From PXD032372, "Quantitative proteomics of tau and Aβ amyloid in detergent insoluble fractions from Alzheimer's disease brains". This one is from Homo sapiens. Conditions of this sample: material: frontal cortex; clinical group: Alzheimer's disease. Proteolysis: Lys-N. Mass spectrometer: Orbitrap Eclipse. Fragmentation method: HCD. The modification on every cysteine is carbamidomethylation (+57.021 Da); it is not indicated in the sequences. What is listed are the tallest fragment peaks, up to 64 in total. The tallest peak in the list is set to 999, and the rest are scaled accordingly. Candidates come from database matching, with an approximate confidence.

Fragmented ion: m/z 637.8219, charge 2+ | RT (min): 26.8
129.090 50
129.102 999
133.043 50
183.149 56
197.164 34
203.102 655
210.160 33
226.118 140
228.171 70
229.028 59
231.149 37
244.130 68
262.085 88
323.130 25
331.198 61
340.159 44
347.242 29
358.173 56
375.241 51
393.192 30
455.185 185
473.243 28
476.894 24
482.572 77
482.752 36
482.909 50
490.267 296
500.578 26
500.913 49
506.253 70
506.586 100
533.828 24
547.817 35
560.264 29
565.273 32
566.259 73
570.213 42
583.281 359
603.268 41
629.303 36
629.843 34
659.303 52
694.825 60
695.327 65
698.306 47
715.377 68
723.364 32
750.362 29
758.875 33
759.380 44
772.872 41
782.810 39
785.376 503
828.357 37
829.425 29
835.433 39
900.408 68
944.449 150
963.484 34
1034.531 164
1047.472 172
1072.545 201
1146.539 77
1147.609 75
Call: KVFDPQNDKPS, 99%
Share of listed intensity explained: 54%
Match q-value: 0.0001
From protein: Actin-related protein 2/3 complex subunit 3 (ARPC3, O15145)
Location: 147-157
Organism: Homo sapiens
Fragment ions: y2 (203.102) | y3 (331.198) | y5 (560.264) | y7 (785.376) | y7++ (393.192) | y8 (900.408) | y9 (1047.472) | y10 (1146.539) | b2 (228.171) | b3 (375.241) | b4 (490.267) | b6 (715.377) | b7 (829.425) | b8 (944.449) | b9 (1072.545) | b2-H2O (210.160) | b4-NH3 (473.243) | a3 (347.242) | p-NH3++ (629.303) | internal PQ (226.118) | internal DK (244.130) | internal PQN (340.159) | internal NDK (358.173) | internal DPQN (455.185) | internal PQNDK (583.281)